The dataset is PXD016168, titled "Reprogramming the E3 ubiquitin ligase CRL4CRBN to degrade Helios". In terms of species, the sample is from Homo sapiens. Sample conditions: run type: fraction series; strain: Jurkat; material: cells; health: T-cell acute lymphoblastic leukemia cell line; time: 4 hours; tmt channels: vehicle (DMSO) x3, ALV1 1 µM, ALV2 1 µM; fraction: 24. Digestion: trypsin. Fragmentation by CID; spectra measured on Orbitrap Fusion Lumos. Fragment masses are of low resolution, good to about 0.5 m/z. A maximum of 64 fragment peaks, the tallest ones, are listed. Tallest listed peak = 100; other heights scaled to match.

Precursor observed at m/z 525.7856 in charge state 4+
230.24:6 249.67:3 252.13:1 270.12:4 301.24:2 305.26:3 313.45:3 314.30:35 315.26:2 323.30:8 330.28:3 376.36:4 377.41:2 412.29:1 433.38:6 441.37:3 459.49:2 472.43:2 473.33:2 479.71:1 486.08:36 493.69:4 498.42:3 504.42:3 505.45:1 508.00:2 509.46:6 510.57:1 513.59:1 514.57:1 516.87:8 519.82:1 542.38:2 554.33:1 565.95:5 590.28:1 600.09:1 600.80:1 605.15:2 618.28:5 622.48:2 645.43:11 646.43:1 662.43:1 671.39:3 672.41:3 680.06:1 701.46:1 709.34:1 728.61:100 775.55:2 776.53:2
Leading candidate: (ac)-SGTK(tmt)PDILWAPHHVDR
Probability correct: 0.90
Calculated mass: 2099.1115 Da
Matched intensity: 68%
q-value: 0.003
Source protein: GATOR2 complex protein MIOS (MIOS, Q9NXC5)
Residues: 2-17
Species: Homo sapiens
Neutral mass: 2099.113 Da
Residues whose order the peaks leave open: S1-K4, P5-I7, W9-R16
Interpreted peaks: 728.61 (y12++); 486.08 (y12+++ or b7++); 314.30 (b4-H2O++); 645.43 (b4); 323.30 (b4++); 509.46 (y8++); 565.95 (y9++); 270.12 (b3-H2O); 646.43 (b4 isotope)